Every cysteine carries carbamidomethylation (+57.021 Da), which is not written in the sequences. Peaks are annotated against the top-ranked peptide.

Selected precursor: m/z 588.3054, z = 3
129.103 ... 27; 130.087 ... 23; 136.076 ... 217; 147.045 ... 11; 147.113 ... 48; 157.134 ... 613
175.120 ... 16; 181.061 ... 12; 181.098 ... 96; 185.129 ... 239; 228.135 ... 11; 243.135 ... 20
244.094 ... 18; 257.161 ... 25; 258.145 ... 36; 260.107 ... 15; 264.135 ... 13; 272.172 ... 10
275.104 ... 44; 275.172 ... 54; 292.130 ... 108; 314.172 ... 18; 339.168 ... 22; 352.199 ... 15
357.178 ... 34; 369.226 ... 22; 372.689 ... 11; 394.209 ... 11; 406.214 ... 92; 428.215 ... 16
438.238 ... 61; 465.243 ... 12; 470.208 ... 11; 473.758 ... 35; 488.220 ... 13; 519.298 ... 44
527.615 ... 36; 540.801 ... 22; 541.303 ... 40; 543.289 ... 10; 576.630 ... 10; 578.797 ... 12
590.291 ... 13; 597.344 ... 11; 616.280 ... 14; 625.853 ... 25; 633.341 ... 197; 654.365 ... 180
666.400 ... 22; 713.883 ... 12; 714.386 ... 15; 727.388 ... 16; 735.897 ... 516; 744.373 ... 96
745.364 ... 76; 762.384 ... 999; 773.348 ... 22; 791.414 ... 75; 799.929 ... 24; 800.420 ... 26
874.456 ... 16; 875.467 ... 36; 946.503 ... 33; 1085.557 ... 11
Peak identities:
mz,ion
735.897,y14²⁺
136.076,imm. Y
654.365,y13²⁺
292.130,b2
791.414,y15-NH3²⁺
275.104,b2-NH3
541.303,y10²⁺ M+1
625.853,y12²⁺
799.929,y15²⁺
666.400,y6
540.801,y10²⁺
369.226,y3
175.120,y1
727.388,y14-NH3²⁺
352.199,y3-NH3
264.135,a2
228.135,internal-GGL
597.344,y11²⁺
272.172,y2
Assignment: YQYGGLNSGRPVTPPR isolated at M+1
How sure: high, 90%
Chemical formula: C78H120N24O23; Theoretical neutral mass: 1760.8958 Da; Intensity explained: 30%; Backbone bonds with an ion: 10 of 15; Neutral mass: 1761.894 Da (M+1 peak)

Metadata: Taxonomy: Homo sapiens. Protease: trypsin. The peptide ions were fragmented by HCD.